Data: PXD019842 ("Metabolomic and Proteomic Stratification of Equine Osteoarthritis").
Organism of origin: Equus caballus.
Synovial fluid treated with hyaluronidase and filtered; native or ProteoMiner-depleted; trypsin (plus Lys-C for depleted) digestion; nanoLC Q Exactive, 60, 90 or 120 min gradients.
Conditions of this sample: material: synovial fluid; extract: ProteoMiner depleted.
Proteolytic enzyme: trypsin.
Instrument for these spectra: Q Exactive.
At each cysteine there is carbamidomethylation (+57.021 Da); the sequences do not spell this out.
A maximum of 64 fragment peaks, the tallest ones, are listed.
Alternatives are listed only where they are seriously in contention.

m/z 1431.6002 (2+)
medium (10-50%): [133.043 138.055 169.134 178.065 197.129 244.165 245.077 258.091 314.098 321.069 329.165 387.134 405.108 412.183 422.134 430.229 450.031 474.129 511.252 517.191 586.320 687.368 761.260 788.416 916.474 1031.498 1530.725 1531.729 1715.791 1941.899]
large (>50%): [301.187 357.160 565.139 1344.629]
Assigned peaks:
- 244.165: y2
- 301.187: y3
- 430.229: y4
- 586.320: y6
- 687.368: y7
- 788.416: y8
- 916.474: y9
- 1031.498: y10
- 1344.629: y13
- 1530.725: y15
- 1941.899: y19
- 245.077: b2
- 405.108: b3
- 565.139: b4
- 761.260: b6
- 169.134: int PV-CO
- 197.129: int PV
- 258.091: int CP
- 321.069: int CC
- 357.160: int CPV
- 387.134: int CPE
- 412.183: int PEGQ
- 511.252: int PEGQV
- 517.191: int CCPV
- 133.043: C(cam) immonium
- 1531.729: y15 M+1
Candidate: DECCPVCPEGQVSPTDDQTTGVEGPK, confident, 99%
Chemical formula: C114H180N32O48S3
Matched intensity: 82%
Bonds covered: 15 of 25
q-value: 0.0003
Protein: Collagen type I alpha 1 chain (COL1A1, A0A9L0RB71)
Taxon: Equus caballus
Observed mass: 2861.186 Da